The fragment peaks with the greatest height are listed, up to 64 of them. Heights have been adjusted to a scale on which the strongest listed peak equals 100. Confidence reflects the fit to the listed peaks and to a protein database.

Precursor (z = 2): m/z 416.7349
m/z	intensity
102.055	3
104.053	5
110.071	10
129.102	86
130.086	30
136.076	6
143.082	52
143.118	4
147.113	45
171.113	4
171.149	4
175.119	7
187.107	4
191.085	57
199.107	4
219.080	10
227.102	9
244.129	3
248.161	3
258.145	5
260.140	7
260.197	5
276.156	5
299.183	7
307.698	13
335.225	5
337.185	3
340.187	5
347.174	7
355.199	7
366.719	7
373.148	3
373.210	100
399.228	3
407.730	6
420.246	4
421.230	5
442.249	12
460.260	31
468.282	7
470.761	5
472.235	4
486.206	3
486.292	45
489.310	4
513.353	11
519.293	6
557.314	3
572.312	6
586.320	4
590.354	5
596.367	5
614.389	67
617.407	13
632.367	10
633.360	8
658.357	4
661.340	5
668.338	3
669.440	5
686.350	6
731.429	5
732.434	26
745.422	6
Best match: SMKLPEK, probability 99%
Theoretical neutral mass: 831.4524 Da
Error: +3.4 ppm
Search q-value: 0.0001
From protein: 2-isopropylmalate synthase (leuA, Q6LYC8)
Position in protein: 17-23
Precursor neutral mass: 831.455 Da
Explained peaks:
immonium E: 102.055
immonium M: 104.053
y1-H2O: 129.102
y1-NH3: 130.086
y1: 147.113
a2: 191.085
internal PE-CO: 199.107
b2: 219.080
internal PE: 227.102
y2-H2O: 258.145
y2: 276.156
y5-NH3++: 299.183
y5++: 307.698
internal LPE: 340.187
b3: 347.174
y3-H2O: 355.199
y3: 373.210
p-H2O++: 407.730
b4-H2O: 442.249
b4: 460.260
y4-H2O: 468.282
y4: 486.292
b5: 557.314
y5: 614.389
a6: 658.357
b6-H2O: 668.338
b6: 686.350
y6: 745.422

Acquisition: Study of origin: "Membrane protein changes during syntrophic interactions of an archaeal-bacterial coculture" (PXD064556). The study's record names Nitratidesulfovibrio vulgaris str. Hildenborough and Methanococcus maripaludis S2. The sample: treatment: monoculture; material: whole cells; medium: CCMA medium, anaerobic, 37 °C; time: stationary phase. Proteins were cut into peptides with trypsin. Mass spectrometer Orbitrap Exploris 480, fragmentation HCD.